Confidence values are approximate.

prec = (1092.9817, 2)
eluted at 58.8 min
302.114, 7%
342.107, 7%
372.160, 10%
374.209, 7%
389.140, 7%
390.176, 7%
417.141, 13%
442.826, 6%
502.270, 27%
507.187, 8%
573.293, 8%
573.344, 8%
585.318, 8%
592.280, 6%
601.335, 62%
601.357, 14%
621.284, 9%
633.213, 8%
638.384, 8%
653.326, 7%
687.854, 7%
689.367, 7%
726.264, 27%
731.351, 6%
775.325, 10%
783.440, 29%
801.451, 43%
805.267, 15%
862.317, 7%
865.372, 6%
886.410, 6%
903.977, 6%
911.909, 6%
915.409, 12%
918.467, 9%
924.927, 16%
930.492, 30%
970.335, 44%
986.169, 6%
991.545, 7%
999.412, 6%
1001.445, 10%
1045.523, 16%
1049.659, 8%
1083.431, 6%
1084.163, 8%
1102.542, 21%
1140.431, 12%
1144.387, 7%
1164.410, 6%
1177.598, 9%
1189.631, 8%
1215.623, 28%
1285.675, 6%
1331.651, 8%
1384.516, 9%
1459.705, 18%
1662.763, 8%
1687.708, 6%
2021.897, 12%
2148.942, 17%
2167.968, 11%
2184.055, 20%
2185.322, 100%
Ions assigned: 726.26 -> y6 | 970.34 -> y8 | 1083.43 -> y9 | 1140.43 -> y10 | 1384.52 -> y12 | 502.27 -> b4 | 601.34 -> b5 | 801.45 -> b7 | 930.49 -> b8 | 1045.52 -> b9 | 1102.54 -> b10 | 1215.62 -> b11 | 1459.71 -> b13 | 372.16 -> b3-NH3 | 783.44 -> b7-H2O | 302.11 -> internal-DW | 374.21 -> internal-YPI | 417.14 -> internal-DWD
Proposed peptides:
1. QYPIVSIEDGLDESDWDGF: 0.90
Modifications: none | Formula: C98H137N21O36 | Precursor mass error: -2.1 ppm | Intensity explained: 46%

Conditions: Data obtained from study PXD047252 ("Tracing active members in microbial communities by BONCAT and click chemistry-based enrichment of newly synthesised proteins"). Organisms in this study: Saccharomyces cerevisiae and Escherichia coli str. K-12 substr. W3110. The study develops a workflow to enrich newly synthesised proteins labelled by BONCAT (azidohomoalanine) using click chemistry and streptavidin affinity capture for metaproteomics. It was tested on a mixture of AHA-labelled E. coli shifted from glucose to lactose and unlabelled yeast. It was then applied to a laboratory biogas reactor community shifted from glucose to ethanol. Sample details: extract: newly synthesised protein eluate (amino acid-blocked streptavidin beads). Proteolytic enzyme: trypsin. These spectra were measured on Bruker Daltonics timsTOF series.